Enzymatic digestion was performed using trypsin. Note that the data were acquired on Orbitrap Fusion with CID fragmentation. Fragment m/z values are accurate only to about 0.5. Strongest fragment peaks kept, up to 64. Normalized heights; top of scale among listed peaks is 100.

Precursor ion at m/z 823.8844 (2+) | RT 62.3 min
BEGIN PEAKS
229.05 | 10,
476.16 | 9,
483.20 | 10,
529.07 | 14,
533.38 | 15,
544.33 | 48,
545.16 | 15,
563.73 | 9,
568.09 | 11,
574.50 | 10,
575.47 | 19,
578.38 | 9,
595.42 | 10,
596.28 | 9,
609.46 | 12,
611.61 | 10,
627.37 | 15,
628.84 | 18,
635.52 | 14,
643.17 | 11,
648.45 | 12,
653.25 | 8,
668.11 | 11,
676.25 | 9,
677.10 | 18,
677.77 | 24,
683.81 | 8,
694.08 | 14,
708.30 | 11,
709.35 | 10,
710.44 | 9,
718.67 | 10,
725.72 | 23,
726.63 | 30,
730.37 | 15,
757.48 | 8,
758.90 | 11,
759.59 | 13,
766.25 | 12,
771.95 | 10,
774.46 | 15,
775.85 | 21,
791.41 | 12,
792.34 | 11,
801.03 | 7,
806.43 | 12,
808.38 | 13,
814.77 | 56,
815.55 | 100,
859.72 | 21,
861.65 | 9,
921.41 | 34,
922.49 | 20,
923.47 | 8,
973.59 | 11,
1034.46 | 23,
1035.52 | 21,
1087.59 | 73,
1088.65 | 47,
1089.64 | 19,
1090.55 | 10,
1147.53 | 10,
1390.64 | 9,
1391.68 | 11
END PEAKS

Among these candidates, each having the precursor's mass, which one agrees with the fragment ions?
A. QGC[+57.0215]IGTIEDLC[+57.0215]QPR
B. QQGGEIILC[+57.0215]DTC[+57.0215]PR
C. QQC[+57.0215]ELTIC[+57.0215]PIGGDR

Which one? B, QQGGEIILC[+57.0215]DTC[+57.0215]PR.

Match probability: 0.99
Peaks accounted for: {"533.38": "y4", "648.45": "y5", "808.38": "y6", "921.41": "y7", "1034.46": "y8", "1147.53": "y9", "574.50": "y9++", "1390.64": "y12", "726.63": "b7", "791.41": "y6-NH3", "483.20": "b5-NH3", "595.42": "b6-H2O", "708.30": "b7-H2O", "229.05": "a2", "814.77": "prec-H2O++", "922.49": "y7 iso1"}